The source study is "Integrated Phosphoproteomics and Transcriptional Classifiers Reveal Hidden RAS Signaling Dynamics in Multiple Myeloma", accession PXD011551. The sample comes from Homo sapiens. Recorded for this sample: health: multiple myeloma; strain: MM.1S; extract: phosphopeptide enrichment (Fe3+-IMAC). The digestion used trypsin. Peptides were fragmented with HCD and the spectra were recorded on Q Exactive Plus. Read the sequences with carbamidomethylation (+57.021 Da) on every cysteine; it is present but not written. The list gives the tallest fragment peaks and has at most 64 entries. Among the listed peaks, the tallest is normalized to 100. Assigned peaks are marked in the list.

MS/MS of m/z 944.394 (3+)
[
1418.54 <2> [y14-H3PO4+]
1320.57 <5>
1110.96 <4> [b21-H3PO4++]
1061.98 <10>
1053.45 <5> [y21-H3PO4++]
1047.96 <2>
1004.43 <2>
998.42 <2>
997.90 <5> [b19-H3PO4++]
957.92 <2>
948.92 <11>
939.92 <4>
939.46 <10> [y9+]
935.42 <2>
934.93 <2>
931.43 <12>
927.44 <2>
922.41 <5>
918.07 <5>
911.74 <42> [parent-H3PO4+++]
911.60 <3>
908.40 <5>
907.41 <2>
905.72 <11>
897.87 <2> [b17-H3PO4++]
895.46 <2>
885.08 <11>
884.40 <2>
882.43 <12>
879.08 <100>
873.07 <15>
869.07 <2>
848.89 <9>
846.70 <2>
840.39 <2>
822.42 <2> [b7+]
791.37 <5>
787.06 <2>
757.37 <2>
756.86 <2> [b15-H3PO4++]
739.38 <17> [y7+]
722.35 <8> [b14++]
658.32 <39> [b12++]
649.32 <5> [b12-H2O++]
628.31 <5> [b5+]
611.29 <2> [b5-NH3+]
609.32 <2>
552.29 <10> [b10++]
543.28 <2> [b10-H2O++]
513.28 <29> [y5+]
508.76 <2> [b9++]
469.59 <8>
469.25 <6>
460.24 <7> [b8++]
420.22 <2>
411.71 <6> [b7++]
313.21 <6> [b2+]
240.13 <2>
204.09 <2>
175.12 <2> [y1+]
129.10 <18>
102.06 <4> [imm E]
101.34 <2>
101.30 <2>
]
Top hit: RREEGPPPPSPDGAS[Phospho]S[Phospho]DAEPEPPSGR [high, 95%]
Mods: phosphorylation on S15 and phosphorylation on S16
Calculated monoisotopic mass: 2830.1597 Da
Share of listed intensity explained: 43%
Bond coverage: 12 of 25
From protein: Structural maintenance of chromosomes protein 4 (SMC4, Q9NTJ3)
Protein positions: 13-38
Precursor neutral mass: 2830.160 Da
Residues the ladder does not order: E3-G5, P11-D12, G13-A14, S15-D17, A18-E19, P20-E21, P22-G25